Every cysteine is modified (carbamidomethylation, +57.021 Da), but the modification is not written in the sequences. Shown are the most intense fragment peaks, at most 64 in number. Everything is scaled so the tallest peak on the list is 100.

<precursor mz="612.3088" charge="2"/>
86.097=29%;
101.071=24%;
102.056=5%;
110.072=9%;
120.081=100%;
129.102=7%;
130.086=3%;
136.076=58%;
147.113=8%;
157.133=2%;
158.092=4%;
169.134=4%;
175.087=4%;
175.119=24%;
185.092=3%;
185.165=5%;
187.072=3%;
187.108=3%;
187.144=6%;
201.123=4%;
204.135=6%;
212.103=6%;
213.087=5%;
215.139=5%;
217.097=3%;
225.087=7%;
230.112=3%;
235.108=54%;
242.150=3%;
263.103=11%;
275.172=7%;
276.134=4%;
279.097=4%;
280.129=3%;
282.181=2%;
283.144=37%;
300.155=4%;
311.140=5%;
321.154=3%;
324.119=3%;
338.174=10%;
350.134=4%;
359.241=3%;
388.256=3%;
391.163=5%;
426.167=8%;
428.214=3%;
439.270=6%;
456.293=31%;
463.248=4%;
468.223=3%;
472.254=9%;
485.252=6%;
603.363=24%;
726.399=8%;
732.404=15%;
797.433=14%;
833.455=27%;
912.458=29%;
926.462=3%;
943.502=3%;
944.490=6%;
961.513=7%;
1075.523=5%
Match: DFQTEFPALR [99%]
Mods: none
Elemental formula: C56H82N14O17
Monoisotopic mass: 1222.5982 Da
Explained intensity: 56%
Bonds covered: 7 of 9
Organism: Caenorhabditis elegans
Neutral mass: 1222.603 Da
Residues whose order the peaks leave open: D1-F2, A8-L9
Annotation: 175.119 -> y1+ | 359.241 -> y3+ | 456.293 -> y4+ | 603.363 -> y5+ | 732.404 -> y6+ | 833.455 -> y7+ | 961.513 -> y8+ | 263.103 -> b2+ | 391.163 -> b3+ | 158.092 -> y1-NH3+ | 439.270 -> y4-NH3+ | 943.502 -> y8-H2O+ | 944.490 -> y8-NH3+ | 472.254 -> y8-H2O++ | 235.108 -> a2+ | 212.103 -> internal-QT-H2O | 230.112 -> internal-QT | 276.134 -> internal-FQ | 282.181 -> internal-PAL | 86.097 -> immonium L/I | 101.071 -> immonium Q | 102.056 -> immonium E | 120.081 -> immonium F

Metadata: Species listed for the study: Caenorhabditis elegans and Homo sapiens. The peptides result from digestion with trypsin. MS/MS on Q Exactive HF, fragmentation by HCD.